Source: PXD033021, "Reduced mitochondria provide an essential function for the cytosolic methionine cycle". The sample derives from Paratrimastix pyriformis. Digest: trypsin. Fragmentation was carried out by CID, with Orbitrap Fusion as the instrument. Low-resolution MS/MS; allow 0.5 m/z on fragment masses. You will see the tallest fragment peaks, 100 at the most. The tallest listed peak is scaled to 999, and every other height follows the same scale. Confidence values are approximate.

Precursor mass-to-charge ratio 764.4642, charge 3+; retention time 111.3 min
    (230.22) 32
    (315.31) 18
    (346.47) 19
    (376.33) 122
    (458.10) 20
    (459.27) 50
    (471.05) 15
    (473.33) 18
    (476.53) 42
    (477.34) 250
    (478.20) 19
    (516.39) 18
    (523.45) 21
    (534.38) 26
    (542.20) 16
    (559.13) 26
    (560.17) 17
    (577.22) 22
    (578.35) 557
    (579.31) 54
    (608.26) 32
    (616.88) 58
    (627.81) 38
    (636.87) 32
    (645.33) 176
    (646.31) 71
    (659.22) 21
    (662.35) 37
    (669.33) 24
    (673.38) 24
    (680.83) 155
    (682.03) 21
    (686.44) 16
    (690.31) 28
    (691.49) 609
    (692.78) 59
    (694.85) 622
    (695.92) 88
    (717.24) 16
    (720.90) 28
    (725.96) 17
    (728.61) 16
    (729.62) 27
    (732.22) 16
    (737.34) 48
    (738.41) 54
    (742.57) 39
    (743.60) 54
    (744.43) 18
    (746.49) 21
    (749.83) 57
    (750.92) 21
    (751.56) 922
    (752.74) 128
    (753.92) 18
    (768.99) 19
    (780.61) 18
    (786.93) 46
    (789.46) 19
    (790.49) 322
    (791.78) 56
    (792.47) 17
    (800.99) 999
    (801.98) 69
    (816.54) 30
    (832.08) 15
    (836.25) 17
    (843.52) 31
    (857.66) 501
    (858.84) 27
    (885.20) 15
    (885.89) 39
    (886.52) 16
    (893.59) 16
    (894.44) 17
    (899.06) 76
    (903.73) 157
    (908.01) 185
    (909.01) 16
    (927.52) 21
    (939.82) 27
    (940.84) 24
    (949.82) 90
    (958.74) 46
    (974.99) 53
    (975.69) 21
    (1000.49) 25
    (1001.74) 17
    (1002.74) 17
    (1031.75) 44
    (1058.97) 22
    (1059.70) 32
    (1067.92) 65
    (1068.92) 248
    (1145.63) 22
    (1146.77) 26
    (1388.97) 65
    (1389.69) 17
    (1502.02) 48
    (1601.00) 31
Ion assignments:
| m/z | ion |
|---|---|
| 376.33 | y1 |
| 477.34 | y2 |
| 578.35 | y3 |
| 691.49 | y4 |
| 790.49 | y5 |
| 903.73 | y6 |
| 1059.70 | y8 |
| 1146.77 | y9 |
| 738.41 | y12 2+ |
| 662.35 | b3 |
| 816.54 | b5 |
| 1145.63 | b8 |
| 616.88 | b9 2+ |
| 1388.97 | b11 |
| 694.85 | b11 2+ |
| 1502.02 | b12 |
| 751.56 | b12 2+ |
| 1601.00 | b13 |
| 800.99 | b13 2+ |
| 857.66 | b14 2+ |
| 908.01 | b15 2+ |
| 958.74 | b16 2+ |
| 459.27 | y2-H2O |
| 673.38 | y4-H2O |
| 927.52 | b6-H2O |
| 949.82 | b16-H2O 2+ |
| 645.33 | b10 2+ or b3-NH3 |
| 478.20 | y2 isotope |
| 579.31 | y3 isotope |
Plausible peptides: {"[+229.1629]-IYRPGETVSGVLVITTK[+229.1629]": 0.99}
Modifications: a TMT 6/10/11-plex tag on the N-terminus and a TMT 6/10/11-plex tag on K17; Chemical formula: C99[13C]8H181N23[15N]2O29; Calculated mass: 2290.3666 Da; Precursor mass error: +1.8 ppm; Intensity explained: 71%; Cleavages seen: 10 of 16; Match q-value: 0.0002; Precursor neutral mass: 2290.371 Da